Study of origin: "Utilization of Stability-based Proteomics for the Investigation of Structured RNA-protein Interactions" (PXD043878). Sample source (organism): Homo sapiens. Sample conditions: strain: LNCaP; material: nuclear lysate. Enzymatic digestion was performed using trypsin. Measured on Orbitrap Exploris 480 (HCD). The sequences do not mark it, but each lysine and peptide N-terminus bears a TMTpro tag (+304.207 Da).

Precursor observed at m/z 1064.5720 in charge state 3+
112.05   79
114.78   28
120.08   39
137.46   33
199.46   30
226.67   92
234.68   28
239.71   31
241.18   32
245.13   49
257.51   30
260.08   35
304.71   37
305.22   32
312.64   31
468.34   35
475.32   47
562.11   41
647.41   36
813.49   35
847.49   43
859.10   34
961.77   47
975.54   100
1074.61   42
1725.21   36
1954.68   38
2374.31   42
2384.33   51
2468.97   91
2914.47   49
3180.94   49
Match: AVATEAQVPFLAM[Oxidation]AGPEFVEVIGGLGAAR
Confidence: low
Neutral mass: 3190.694 Da
Peak annotations: 813.49 y9, 475.32 b2 +AV, 647.41 b4 +AT, 847.49 b6 +EA, 975.54 b7 +Q, 1074.61 b8 +V, 120.08 immonium F, 305.22 cleaved tag